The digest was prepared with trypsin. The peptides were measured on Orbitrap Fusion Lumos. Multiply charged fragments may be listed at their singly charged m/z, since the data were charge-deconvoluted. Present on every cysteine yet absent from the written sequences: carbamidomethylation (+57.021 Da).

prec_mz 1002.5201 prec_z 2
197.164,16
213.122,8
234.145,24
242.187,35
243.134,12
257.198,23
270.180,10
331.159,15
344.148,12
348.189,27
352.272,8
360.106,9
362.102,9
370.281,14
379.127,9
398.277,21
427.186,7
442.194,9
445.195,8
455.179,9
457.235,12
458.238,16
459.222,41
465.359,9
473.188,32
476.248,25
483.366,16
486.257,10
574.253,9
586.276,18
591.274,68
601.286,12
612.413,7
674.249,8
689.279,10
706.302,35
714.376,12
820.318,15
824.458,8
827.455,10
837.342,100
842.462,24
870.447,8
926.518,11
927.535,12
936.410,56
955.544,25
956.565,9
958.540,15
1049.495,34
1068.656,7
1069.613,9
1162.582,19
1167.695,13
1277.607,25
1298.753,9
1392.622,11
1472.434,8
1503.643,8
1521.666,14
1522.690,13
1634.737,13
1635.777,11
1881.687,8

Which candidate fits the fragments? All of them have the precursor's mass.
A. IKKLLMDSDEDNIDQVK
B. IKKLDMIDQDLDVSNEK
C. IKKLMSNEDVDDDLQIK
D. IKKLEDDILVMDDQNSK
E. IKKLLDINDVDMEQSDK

Select D (IKKLEDDILVMDDQNSK). Match counts for b and y ions: 5 for A, 5 for B, 5 for C, 20 for D and 5 for E.

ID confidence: high
Explained peaks: y2 at 234.145; b2 at 242.187; internal-LE at 243.134; internal-KK at 257.198; y3-17 at 331.159; internal-DDI at 344.148; y3 at 348.189; b3-18 at 352.272; internal-EDD at 360.106; internal-MDD at 362.102; b3 at 370.281; y4-18 at 458.238; y4-17 at 459.222; b4-18 at 465.359; internal-LEDD at 473.188; y4 at 476.248; b4 at 483.366; internal-KLED at 486.257; y5-17 at 574.253; y5 at 591.274; b5 at 612.413; y6-17 at 689.279; y6 at 706.302; y7-17 at 820.318; b7-18 at 824.458; y7 at 837.342; b7 at 842.462; y8 at 936.410; b8 at 955.544; y9 at 1049.495; y10 at 1162.582; b10 at 1167.695; y11 at 1277.607; b11 at 1298.753; y12 at 1392.622; y13 at 1521.666